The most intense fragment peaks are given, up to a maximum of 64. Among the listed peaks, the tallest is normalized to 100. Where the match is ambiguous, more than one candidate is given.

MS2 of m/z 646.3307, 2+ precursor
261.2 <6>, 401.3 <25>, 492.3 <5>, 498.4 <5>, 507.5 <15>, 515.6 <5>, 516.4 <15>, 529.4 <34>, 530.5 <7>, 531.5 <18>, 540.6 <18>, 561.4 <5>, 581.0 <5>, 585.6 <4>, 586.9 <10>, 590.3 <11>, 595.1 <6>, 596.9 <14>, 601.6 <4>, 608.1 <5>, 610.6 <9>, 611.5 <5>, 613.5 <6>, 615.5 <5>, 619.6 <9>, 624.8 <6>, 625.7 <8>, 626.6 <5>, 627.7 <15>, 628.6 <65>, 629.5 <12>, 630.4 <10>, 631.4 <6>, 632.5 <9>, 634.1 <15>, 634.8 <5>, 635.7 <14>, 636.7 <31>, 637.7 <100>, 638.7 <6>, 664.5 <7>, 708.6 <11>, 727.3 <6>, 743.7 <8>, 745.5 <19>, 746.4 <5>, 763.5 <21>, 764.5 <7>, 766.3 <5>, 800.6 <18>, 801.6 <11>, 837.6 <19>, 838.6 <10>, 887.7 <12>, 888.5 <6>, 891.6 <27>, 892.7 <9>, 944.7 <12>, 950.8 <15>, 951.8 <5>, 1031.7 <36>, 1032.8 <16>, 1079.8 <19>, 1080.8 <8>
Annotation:
  401.3 y_4
  529.4 y_5 +K
  628.6 y_6 +V
  743.7 y_7 +D
  800.6 y_8 +G
  887.7 y_9 +S
  944.7 y_10 +G
  1031.7 y_11 +S
  516.4 y_11^2+
  261.2 b_2 +LF
  492.3 b_5 +SGS
  664.5 b_7 +GD
  763.5 b_8 +V
  891.6 b_9 +K
  586.9 b_12^2+ +PPS
  531.5 b_6-H2O
  745.5 b_8-H2O
  637.7 prec-H2O^2+
  530.5 y_5 isotope
  629.5 y_6 isotope
  746.4 b_8-H2O isotope
  764.5 b_8 isotope
  801.6 y_8 isotope
  888.5 y_9 isotope
  892.7 b_9 isotope
  1032.8 y_11 isotope
Peptide: LFSGSGDVKPPST
Match confidence: high
Molecular formula: C57H90N14O20
Calculated monoisotopic mass: 1290.6456 Da
Mass error: +1.0 ppm
Share of listed intensity explained: 59%
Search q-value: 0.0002
Order taken from the database: L1-F2, P10-S12

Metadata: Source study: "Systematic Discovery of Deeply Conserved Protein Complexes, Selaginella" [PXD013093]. The sample was sourced from Selaginella moellendorffii. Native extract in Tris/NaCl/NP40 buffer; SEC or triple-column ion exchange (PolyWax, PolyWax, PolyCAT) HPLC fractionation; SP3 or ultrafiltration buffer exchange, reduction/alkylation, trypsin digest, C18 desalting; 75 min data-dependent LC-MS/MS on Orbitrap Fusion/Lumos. Sample conditions: run type: fraction series; material: green tissue; extract: native protein extract, size exclusion chromatography; fraction: SEC fraction 05. Proteins were subjected to digestion with trypsin. The instrument used was Orbitrap Fusion Lumos. Expect fragment mass errors of up to 0.5 m/z.